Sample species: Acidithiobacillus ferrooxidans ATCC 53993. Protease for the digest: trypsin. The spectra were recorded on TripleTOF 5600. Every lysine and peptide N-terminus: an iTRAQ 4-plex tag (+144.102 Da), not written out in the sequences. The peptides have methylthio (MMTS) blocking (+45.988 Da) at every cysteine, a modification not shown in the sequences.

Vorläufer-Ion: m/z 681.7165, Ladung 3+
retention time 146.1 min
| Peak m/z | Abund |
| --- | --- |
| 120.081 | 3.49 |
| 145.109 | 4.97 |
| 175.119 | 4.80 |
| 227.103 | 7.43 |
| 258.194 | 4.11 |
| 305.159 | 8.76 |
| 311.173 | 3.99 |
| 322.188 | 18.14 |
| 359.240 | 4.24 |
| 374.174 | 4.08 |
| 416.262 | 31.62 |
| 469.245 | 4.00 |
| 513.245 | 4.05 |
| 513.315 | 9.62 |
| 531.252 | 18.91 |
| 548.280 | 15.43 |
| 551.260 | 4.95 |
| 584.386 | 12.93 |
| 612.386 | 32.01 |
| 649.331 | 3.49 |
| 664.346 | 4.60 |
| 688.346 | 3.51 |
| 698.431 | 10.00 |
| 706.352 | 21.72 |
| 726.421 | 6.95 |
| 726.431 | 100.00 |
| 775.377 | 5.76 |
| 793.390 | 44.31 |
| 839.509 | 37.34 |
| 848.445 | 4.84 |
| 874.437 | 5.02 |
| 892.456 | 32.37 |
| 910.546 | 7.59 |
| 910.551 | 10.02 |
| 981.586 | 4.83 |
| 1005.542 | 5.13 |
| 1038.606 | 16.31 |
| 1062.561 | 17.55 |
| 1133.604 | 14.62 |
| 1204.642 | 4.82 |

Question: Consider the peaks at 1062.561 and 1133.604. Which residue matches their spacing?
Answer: That is a gap of 71.043, so it matches alanine (A) (residue mass 71.037).

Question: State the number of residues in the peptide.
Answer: Its length is 19 residues.

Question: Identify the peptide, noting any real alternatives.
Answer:
  ITGPVNLAAGLVSGTPEFR: 99%

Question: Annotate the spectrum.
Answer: y_1 (175.119), y_2 (322.188), y_4 (548.280), y_5 (649.331), y_6 (706.352), y_7 (793.390), y_8 (892.456), y_9 (1005.542), y_10 (1062.561), y_11 (1133.604), y_12 (1204.642), b_1 (258.194), b_2 (359.240), b_3 (416.262), b_4 (513.315), b_5 (612.386), b_6 (726.431), b_7 (839.509), b_8 (910.546), b_9 (981.586), b_10 (1038.606), y_2-NH3 (305.159), y_4-NH3 (531.252), y_6-H2O (688.346), y_7-H2O (775.377), y_8-H2O (874.437), a_5 (584.386), a_6 (698.431), int(PE) (227.103), int(PVN) (311.173), int(PEF) (374.174), imm(F) (120.081), whole tag (145.109)

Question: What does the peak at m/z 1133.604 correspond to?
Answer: The ion at m/z 1133.604 is y_11, corresponding to the last 11 residues (AGLVSGTPEFR), charge 1+.